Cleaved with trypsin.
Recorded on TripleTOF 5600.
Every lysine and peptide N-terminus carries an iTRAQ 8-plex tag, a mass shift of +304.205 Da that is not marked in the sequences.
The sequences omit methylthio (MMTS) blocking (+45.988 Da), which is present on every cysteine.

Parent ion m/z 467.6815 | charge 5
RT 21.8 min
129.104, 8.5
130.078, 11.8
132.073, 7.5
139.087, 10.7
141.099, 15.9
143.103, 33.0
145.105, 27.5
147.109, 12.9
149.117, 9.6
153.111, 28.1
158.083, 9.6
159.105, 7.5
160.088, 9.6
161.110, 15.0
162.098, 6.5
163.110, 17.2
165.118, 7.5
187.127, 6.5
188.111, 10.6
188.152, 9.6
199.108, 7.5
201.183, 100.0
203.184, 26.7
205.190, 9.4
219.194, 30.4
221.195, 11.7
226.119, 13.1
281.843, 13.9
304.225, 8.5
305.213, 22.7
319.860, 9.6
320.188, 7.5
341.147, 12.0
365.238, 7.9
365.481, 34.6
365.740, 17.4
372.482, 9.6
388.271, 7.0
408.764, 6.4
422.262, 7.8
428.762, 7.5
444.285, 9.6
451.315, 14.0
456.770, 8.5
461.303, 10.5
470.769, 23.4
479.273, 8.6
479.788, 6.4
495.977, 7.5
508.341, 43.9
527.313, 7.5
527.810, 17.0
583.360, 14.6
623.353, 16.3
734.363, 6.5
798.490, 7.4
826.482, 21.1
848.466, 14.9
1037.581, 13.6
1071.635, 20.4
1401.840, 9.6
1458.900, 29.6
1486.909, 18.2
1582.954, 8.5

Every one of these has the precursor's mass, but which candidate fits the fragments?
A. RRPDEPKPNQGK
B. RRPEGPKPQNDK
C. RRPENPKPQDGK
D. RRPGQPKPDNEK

(C)
The matched b and y ions number 3 for A, 3 for B, 9 for C and 1 for D.

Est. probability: 99%
Identified fragments:
281.84 → b4(3+)
305.21 → whole tag
319.86 → b5(3+)
341.15 → int PEN
422.26 → b4(2+)
451.32 → y1
470.77 → b5-NH3(2+)
479.27 → b5(2+)
508.34 → y2
527.81 → b6(2+)
826.48 → b4-NH3
848.47 → y5
1037.58 → b6-NH3
1486.91 → b7